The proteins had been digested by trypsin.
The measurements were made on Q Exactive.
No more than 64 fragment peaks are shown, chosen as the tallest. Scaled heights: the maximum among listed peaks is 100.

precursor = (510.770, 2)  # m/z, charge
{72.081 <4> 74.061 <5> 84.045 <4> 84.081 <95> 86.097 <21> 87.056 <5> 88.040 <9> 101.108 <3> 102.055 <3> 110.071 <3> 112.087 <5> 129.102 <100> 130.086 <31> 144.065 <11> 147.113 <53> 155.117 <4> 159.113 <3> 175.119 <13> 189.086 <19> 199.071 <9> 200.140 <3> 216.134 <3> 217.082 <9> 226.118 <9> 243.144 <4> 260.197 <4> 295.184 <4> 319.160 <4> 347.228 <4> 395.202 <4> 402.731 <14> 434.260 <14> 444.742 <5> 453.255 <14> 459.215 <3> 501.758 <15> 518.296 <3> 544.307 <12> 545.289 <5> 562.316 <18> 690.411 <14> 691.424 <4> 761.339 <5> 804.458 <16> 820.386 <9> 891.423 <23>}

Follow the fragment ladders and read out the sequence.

Precursor m/z = 510.770, charge = 2+, neutral mass = 1019.525 Da.

y fragments, read from the C-terminus, starting with one water and one proton (19.018):
y1 147.113: +128.095 = K
y2 260.197: +113.084 = L/I
y3 347.228: +87.031 = S
y4 434.260: +87.032 = S
y5 562.316: +128.056 = Q
y6 690.411: +128.095 = K
y7 804.458: +114.047 = N
Delta (MH+ - last y): 216.07 = perhaps C + L/I, or D + T, or E + S (order unknown)

The b ladder begins at 1.007 (a proton) and is read from the N-terminus:
b2 217.082: +216.075 = perhaps C + L/I, or D + T, or E + S (order unknown)
b4 459.215: +242.133 = perhaps E + L/I, or K + N (order unknown)
b(n) 761.339: +302.124 = a gap that this step does not resolve
Mass difference, last b ion to MH+ minus H2O: 241.18 = perhaps K + L/I (order unknown)

What the steps support is [gap 216.075]NKQSSLK; they leave the rest open. Read L as L or I.

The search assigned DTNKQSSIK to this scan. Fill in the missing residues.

DT accounts for the 216.075 gap (calc. 216.075).
The peptide's calculated mass is 1019.525 Da.

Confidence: 0.99
Interpreted peaks:
147.11 → y1
260.20 → y2
347.23 → y3
434.26 → y4
562.32 → y5
690.41 → y6
804.46 → y7
402.73 → y7++
453.26 → y8++
217.08 → b2
459.22 → b4
761.34 → b7
129.10 → y1-H2O
130.09 → y1-NH3
544.31 → y5-H2O
545.29 → y5-NH3
444.74 → y8-NH3++
199.07 → b2-H2O
88.04 → a1
189.09 → a2
501.76 → p-H2O++
243.14 → internal NK
74.06 → imm. T
84.05 → imm. Q-NH3
84.08 → imm. K-NH3
86.10 → imm. L/I
87.06 → imm. N
101.11 → imm. K